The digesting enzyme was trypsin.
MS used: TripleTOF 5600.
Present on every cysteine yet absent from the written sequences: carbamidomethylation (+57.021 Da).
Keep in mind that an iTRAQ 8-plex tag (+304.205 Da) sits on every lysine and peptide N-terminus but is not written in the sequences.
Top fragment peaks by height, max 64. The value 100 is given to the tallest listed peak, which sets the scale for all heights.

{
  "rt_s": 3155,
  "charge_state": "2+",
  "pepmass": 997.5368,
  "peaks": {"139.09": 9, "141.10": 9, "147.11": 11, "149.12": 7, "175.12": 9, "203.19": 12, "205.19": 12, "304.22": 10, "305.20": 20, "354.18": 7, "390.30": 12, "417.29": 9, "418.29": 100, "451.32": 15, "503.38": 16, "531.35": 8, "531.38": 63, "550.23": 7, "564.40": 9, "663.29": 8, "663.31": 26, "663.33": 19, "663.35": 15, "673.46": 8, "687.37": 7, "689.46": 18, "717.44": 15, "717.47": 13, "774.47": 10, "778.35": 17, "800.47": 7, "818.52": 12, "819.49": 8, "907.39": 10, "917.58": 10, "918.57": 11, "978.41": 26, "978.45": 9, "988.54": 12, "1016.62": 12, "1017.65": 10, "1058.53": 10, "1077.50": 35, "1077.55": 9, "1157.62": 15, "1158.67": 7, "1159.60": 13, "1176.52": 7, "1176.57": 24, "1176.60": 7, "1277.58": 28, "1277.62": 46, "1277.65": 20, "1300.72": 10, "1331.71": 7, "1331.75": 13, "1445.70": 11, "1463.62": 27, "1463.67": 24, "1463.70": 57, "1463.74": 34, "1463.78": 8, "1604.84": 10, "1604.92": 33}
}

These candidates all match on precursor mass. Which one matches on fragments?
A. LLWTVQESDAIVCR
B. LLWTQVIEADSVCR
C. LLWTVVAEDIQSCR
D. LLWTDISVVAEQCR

Best fit: C

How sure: secure, 99%
Interpreted peaks: y1 at 175.12 | y4 at 550.23 | y5 at 663.33 | y6 at 778.35 | y7 at 907.39 | y9 at 1077.50 | y10 at 1176.57 | y11 at 1277.62 | y12 at 1463.70 | b1 at 418.29 | b2 at 531.38 | b3 at 717.47 | b4 at 818.52 | b5 at 917.58 | b9 at 1331.75 | y12-H2O at 1445.70 | a1 at 390.30 | a3 at 689.46 | precursor-H2O++ at 988.54